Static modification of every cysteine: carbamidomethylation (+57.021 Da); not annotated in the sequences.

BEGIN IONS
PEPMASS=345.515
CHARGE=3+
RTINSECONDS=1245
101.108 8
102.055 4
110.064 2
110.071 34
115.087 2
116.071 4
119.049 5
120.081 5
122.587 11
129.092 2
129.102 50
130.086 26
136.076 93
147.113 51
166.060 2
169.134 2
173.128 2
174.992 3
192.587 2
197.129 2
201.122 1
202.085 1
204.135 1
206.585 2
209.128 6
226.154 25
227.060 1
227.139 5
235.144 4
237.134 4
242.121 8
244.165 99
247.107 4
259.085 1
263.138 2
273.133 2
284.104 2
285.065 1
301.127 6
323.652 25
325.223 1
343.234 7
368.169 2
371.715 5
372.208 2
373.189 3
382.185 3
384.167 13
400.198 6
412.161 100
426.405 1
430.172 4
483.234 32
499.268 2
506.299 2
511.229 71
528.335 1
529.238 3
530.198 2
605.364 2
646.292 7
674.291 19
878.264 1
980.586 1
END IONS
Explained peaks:
m/z 147.113: y_1 +K
m/z 244.165: y_2 +P
m/z 122.587: y_2^2
m/z 343.234: y_3 +V
m/z 506.299: y_4 +Y
m/z 605.364: y_5 +V
m/z 371.715: y_6^2 +H
m/z 430.172: b_3 +EYH
m/z 529.238: b_4 +V
m/z 129.102: y_1-18
m/z 130.086: y_1-17
m/z 226.154: y_2-18
m/z 227.139: y_2-17
m/z 325.223: y_3-18
m/z 412.161: b_3-18
m/z 206.585: b_3-18^2
m/z 511.229: b_4-18
m/z 674.291: b_5-18
m/z 102.055: a_1
m/z 169.134: int VP-28
m/z 197.129: int VP
m/z 235.144: int VY-28
m/z 237.134: int HV
m/z 263.138: int VY
m/z 273.133: int YH-28
m/z 301.127: int YH
m/z 400.198: int YHV
m/z 499.268: int HVYV
m/z 101.108: imm(K)
m/z 110.071: imm(H)
m/z 136.076: imm(Y)
Top candidate: EYHVYVPK
Confidence: very high, 99%
Also possible: none found
Modifications: none
Calculated monoisotopic mass: 1033.5233 Da
Bond coverage: 6 of 7
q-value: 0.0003
Source protein: Thyroxine-binding globulin (LOC106585699, A0A1S3PJY5)

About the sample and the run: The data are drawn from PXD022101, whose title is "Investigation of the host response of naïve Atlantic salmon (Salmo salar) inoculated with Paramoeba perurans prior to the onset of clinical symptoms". The sample was obtained from Salmo salar. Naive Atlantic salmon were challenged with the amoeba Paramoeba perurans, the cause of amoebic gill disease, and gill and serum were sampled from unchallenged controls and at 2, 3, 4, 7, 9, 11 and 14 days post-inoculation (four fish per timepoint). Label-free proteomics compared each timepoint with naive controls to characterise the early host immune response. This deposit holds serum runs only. Recorded for this sample: material: blood serum. Enzyme: trypsin. Fragmentation: HCD; instrument: Q Exactive.